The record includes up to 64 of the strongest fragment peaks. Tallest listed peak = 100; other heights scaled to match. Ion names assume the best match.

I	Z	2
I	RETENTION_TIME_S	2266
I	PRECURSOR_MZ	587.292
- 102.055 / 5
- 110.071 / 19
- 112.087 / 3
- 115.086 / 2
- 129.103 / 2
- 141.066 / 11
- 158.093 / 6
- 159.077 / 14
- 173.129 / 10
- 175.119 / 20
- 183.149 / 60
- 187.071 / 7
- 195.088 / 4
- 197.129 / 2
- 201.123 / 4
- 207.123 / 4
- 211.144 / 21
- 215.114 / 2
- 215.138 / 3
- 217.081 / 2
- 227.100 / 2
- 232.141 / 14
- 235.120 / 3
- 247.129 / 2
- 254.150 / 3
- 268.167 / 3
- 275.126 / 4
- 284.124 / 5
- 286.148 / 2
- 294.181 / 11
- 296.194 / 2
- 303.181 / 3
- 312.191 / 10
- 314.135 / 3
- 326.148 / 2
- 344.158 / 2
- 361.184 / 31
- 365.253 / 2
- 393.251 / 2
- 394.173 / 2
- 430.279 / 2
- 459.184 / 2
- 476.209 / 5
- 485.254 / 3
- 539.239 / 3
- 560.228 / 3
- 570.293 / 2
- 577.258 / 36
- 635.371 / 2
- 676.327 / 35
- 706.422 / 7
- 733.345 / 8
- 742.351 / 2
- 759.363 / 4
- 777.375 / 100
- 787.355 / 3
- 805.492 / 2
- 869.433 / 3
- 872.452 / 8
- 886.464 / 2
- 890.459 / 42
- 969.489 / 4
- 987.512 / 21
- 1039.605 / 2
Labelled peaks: 102.055 is imm(E), 112.087 is imm(R-NH3), 158.093 is y1-NH3, 159.077 is a2, 173.129 is internal TV-CO, 175.119 is y1, 183.149 is internal PL-CO, 187.071 is b2, 197.129 is internal LT-H2O, 201.123 is internal TV, 211.144 is internal PL, 215.114 is y2-NH3, 215.138 is internal LT, 217.081 is internal TD, 232.141 is y2, 284.124 is b3, 294.181 is internal PLT-H2O, 312.191 is internal PLT, 344.158 is y3-NH3, 361.184 is y3, 459.184 is y4-NH3, 476.209 is y4, 485.254 is y9-H2O 2+, 560.228 is y5-NH3, 577.258 is y5, 676.327 is y6, 759.363 is y7-H2O, 777.375 is y7, 872.452 is y8-H2O, 890.459 is y8, 987.512 is y9
Shortlist:
1. GEPLTVTDEGR (secure, 99%)
Modified residues: none | Chemical formula: C48H80N14O20 | Calculated monoisotopic mass: 1172.5673 Da | Share of listed intensity explained: 81% | Bonds covered: 9 of 10 | Precursor neutral mass: 1172.569 Da | Termini: one end was not made by the enzyme

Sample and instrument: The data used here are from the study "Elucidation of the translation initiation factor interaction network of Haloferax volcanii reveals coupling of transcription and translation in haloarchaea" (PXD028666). The sample was prepared from Haloferax volcanii. Experimental condition: material: cytoplasmic extract, nickel affinity eluate; extract: His6-tag co-affinity isolation, tryptic digest. Protein cleavage by trypsin. Spectra from LTQ Orbitrap Velos, fragmentation method HCD.